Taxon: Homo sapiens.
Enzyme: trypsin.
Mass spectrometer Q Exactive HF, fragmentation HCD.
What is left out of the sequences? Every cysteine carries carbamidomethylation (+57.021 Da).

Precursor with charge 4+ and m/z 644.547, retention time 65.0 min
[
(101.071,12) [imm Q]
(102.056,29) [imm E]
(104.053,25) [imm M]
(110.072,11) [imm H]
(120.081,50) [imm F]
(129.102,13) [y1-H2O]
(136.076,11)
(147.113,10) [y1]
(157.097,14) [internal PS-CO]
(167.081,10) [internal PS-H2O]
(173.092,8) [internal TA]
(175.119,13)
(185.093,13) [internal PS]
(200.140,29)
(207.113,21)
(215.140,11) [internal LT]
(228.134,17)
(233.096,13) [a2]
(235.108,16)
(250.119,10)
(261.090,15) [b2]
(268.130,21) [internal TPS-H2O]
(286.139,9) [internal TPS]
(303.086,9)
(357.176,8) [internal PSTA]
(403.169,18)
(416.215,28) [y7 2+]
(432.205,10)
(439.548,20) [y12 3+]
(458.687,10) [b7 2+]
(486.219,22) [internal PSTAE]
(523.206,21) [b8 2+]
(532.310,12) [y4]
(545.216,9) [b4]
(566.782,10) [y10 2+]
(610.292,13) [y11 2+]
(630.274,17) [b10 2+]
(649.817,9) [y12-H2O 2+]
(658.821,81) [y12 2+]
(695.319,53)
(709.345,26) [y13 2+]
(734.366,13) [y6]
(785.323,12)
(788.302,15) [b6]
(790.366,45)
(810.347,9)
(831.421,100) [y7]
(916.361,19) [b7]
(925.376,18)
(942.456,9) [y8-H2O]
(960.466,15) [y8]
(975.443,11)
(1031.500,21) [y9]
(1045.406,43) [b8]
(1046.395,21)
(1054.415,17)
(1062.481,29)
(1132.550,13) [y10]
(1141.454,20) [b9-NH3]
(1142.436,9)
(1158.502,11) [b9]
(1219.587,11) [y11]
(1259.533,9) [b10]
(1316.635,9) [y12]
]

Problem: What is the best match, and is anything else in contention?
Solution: MEFHDQQELTPSTAEPSDQKEK (prob. 0.99)
Likely also present: FSEDDPEYMR/2 at m/z 644.76, with y1 175.119, b2 235.108, y5 695.319, y6 810.347, y7 925.376, y8 1054.415